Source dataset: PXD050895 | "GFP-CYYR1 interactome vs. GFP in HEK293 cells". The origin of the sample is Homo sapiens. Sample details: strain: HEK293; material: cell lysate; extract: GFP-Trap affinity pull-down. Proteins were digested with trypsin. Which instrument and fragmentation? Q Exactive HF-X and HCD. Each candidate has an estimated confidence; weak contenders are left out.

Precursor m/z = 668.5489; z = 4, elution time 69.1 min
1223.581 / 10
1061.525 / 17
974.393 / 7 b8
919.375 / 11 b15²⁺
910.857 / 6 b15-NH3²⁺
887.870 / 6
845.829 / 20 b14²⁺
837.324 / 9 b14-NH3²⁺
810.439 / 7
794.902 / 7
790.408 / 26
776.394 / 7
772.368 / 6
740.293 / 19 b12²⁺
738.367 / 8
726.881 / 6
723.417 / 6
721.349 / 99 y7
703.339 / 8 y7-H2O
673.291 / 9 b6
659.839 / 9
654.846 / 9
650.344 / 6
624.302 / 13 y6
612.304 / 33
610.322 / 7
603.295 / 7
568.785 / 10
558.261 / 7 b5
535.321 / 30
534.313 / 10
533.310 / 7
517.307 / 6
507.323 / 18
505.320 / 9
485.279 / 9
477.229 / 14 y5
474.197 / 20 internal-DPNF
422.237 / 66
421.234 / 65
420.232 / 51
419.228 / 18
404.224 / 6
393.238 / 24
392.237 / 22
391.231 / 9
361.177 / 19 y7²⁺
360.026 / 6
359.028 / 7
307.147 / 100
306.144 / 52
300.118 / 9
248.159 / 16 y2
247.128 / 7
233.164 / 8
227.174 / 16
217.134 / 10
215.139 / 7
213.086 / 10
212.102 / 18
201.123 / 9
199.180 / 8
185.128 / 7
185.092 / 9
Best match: GSYHLDWDKM(+15.99)DDPNFIPFGGDTK (0.90)
Modified residues: oxidation on M10 | Mass error: -1.2 ppm | Explained intensity: 25% | Bond coverage: 10 of 22 | Precursor neutral mass: 2670.166 Da | Stretches of unproven order: G1-L5, W7-D8, K9-D12, P13-N14, G19-D21, T22-K23